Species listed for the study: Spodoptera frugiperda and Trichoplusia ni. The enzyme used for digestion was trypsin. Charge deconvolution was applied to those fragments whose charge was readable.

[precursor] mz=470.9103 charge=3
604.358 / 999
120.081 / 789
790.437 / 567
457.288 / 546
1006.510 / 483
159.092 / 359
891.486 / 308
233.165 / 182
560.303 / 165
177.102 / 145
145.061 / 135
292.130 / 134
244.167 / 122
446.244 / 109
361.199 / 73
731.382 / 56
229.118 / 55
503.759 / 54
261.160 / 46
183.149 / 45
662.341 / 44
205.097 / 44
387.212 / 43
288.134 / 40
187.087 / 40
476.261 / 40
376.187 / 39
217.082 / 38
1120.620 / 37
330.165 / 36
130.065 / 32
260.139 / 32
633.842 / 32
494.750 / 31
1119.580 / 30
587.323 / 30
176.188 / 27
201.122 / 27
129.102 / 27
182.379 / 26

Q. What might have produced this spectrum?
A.
  SGFLDTWFGRPK (0.99)

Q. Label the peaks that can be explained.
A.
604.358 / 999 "y5"
120.081 / 789 "imm F"
790.437 / 567 "y6"
457.288 / 546 "y4"
1006.510 / 483 "y8"
159.092 / 359 "imm W"
891.486 / 308 "y7"
233.165 / 182 "int. FL-CO"
560.303 / 165 "y9 2+"
177.102 / 145 "int. GF-CO"
145.061 / 135 "b2"
292.130 / 134 "b3"
244.167 / 122 "y2"
446.244 / 109 "y7 2+"
361.199 / 73 "int. FGR"
731.382 / 56 "none"
229.118 / 55 "int. LD"
503.759 / 54 "y8 2+"
261.160 / 46 "int. FL"
183.149 / 45 "none"
662.341 / 44 "y11 2+"
205.097 / 44 "int. GF"
387.212 / 43 "y6-NH3 2+"
288.134 / 40 "int. TW"
187.087 / 40 "none"
476.261 / 40 "none"
376.187 / 39 "int. FLD"
217.082 / 38 "int. DT"
1120.620 / 37 "none"
330.165 / 36 "int. LDT"
130.065 / 32 "none"
260.139 / 32 "int. TW-CO"
633.842 / 32 "y10 2+"
494.750 / 31 "y8-H2O 2+"
1119.580 / 30 "none"
587.323 / 30 "y5-NH3"
176.188 / 27 "none"
201.122 / 27 "int. LD-CO"
129.102 / 27 "y1-H2O"
182.379 / 26 "none"

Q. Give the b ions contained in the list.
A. b2 and b3.